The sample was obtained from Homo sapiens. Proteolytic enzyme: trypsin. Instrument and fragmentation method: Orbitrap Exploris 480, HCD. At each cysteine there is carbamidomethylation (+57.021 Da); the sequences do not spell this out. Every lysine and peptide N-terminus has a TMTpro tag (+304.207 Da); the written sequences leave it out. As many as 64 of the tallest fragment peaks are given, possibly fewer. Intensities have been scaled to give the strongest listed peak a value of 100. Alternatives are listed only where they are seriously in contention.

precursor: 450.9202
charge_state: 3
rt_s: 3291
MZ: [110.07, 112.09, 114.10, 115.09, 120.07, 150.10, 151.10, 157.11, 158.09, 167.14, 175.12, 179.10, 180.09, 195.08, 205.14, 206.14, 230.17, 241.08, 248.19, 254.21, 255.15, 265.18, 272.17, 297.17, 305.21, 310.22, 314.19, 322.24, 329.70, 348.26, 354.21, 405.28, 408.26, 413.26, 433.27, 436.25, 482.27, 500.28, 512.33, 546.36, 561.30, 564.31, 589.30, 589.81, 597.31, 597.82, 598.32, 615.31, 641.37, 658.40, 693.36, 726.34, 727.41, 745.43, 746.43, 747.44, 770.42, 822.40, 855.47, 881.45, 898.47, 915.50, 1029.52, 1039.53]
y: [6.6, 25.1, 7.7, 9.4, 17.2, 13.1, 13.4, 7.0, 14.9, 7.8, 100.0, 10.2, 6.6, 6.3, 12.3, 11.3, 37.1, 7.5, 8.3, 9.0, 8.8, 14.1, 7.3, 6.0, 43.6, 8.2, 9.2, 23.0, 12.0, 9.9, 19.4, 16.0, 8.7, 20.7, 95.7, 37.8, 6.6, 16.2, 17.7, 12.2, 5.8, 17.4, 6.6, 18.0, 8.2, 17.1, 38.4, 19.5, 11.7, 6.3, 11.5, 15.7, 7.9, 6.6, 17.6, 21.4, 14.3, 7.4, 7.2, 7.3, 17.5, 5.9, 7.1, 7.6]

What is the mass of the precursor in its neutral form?
1349.739 Da, calculated as (m/z − 1.00728) × 3.

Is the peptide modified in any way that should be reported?
None to report.

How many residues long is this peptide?
Residue count: 8.

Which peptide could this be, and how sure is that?
MQEEVVRR (confidence 99%)

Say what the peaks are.
112.09 is immonium R-NH3, 157.11 is y1-H2O, 158.09 is y1-NH3, 175.12 is y1, 265.18 is y4++, 305.21 is whole tag, 314.19 is y2-NH3, 329.70 is y5++, 408.26 is a1, 413.26 is y3-NH3, 436.25 is b1, 512.33 is y4-NH3, 564.31 is b2, 641.37 is y5-NH3, 658.40 is y5, 693.36 is b3, 770.42 is y6-NH3, 822.40 is b4, 898.47 is y7-NH3, 915.50 is y7

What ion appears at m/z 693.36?
m/z 693.36 corresponds to b3, i.e. the first 3 residues (MQE), charge 1+.

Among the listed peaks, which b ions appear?
b1, b2, b3 and b4.